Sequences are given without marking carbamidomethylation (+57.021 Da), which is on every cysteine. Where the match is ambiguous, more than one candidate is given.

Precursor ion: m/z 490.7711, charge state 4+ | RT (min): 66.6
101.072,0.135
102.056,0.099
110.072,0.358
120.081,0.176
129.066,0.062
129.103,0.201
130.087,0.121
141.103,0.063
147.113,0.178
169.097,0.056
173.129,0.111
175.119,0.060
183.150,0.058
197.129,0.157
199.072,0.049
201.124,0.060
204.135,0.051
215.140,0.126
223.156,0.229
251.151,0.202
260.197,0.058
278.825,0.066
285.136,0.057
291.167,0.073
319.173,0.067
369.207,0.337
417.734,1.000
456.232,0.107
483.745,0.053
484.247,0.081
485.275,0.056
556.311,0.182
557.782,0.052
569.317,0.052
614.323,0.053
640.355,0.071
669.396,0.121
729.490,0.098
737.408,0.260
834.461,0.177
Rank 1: K[GG]LEALQESLPPALHGSR
Match confidence: 99%
Competing matches: none in contention
Modifications: a diglycine remnant of ubiquitin on K1
Chemical formula: C85H142N26O27
Calculated mass: 1959.0538 Da
Precursor mass error: +0.8 ppm
Cleavages seen: 10 of 16
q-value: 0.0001
Measured neutral mass: 1959.055 Da
Peaks accounted for: [(101.07, "imm Q"), (102.06, "imm E"), (110.07, "imm H"), (141.10, "internal PA-CO"), (169.10, "internal PA"), (173.13, "internal SL-CO"), (175.12, "y1"), (201.12, "internal SL"), (223.16, "internal LH-CO"), (251.15, "internal LH"), (278.83, "y8 3+"), (319.17, "y3"), (369.21, "y7 2+"), (417.73, "y8 2+"), (456.23, "y4"), (485.28, "b3"), (556.31, "b4"), (569.32, "y5"), (640.36, "y6"), (669.40, "b5"), (737.41, "y7"), (834.46, "y8")]

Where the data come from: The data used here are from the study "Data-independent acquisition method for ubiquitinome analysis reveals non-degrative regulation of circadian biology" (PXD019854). The sample analysed here came from Homo sapiens. Conditions of this sample: strain: U2OS; material: cells; treatment: MG132 (proteasome inhibitor); dose: 10 µM; time: 4 h; medium: DMEM with 10% fetal bovine serum; extract: diGly (K-ε-GG) antibody enrichment; fraction: pool P1. enzyme=trypsin. Measured on Q Exactive (HCD).